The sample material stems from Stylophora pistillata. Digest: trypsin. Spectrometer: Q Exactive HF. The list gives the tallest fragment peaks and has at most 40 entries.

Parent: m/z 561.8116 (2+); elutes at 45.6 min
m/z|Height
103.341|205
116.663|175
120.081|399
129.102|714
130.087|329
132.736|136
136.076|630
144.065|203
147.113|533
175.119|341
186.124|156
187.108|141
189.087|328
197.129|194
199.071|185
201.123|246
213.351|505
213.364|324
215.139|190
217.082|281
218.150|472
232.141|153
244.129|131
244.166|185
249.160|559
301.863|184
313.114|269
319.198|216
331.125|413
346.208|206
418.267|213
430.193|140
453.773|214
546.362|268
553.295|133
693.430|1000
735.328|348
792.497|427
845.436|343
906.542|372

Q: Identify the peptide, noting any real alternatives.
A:
  DTNVFKVTAK, 0.99

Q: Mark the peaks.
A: 693.430 y6 | 129.102 y1-18 | 147.113 y1 | 218.150 y2 | 792.497 y7 | 331.125 b3 | 120.081 immonium F | 906.542 y8 | 130.087 y1-17 | 189.087 a2 | 217.082 b2 | 313.114 b3-18 | 546.362 y5 | 201.123 y2-17 | 319.198 y3 | 453.773 y8^2+ | 418.267 y4 | 199.071 b2-18 | 430.193 b4 | 553.295 precursor-17^2+

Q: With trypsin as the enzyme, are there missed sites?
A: Total missed: 1 (after K6).